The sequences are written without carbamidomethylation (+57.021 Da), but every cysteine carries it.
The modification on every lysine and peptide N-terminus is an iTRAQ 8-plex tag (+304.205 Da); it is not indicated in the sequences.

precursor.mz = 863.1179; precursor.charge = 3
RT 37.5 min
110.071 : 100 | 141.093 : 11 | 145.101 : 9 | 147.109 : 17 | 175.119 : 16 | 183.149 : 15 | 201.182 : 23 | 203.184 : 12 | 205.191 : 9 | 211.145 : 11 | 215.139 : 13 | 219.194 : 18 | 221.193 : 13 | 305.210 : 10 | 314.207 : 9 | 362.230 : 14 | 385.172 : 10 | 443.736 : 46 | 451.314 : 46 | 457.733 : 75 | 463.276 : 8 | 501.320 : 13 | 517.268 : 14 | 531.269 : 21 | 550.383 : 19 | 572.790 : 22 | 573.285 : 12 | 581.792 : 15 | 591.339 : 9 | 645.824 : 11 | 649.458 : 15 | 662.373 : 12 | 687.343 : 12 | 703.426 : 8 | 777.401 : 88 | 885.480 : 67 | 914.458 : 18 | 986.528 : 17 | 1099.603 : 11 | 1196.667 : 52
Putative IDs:
1. GTQADHFTQTPLTPGTEVQVR	0.99
Mods: only the fixed ones
Elemental formula: C105[13C]7H179N32[15N]O37
Monoisotopic mass: 2586.3345 Da
Precursor mass error: -1.0 ppm
Matched intensity: 71%
Bond coverage: 15 of 20
Peak labels:
110.071 : 100 (imm. H) | 141.093 : 11 (unknown) | 145.101 : 9 (unknown) | 147.109 : 17 (unknown) | 175.119 : 16 (y1) | 183.149 : 15 (internal PL-CO) | 201.182 : 23 (unknown) | 203.184 : 12 (unknown) | 205.191 : 9 (unknown) | 211.145 : 11 (internal PL) | 215.139 : 13 (internal LT) | 219.194 : 18 (unknown) | 221.193 : 13 (unknown) | 305.210 : 10 (tag ion) | 314.207 : 9 (unknown) | 362.230 : 14 (b1) | 385.172 : 10 (internal PGTE) | 443.736 : 46 (unknown) | 451.314 : 46 (unknown) | 457.733 : 75 (b6++) | 463.276 : 8 (b2) | 501.320 : 13 (y4) | 517.268 : 14 (unknown) | 531.269 : 21 (b7++) | 550.383 : 19 (unknown) | 572.790 : 22 (b8-H2O++) | 573.285 : 12 (b8-NH3++) | 581.792 : 15 (b8++) | 591.339 : 9 (b3) | 645.824 : 11 (b9++) | 649.458 : 15 (unknown) | 662.373 : 12 (b4) | 687.343 : 12 (b10-H2O++) | 703.426 : 8 (unknown) | 777.401 : 88 (b5) | 885.480 : 67 (y8) | 914.458 : 18 (b6) | 986.528 : 17 (y9) | 1099.603 : 11 (y10) | 1196.667 : 52 (y11)

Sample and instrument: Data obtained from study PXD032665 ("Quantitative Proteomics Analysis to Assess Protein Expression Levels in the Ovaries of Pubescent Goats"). Organism: Capra hircus. Conditions of this sample: strain: Anhui white goat; material: ovary; itraq mix: prepubertal and pubertal ovaries. Proteolysis was carried out with trypsin. Mass spectrometer used: Q Exactive HF.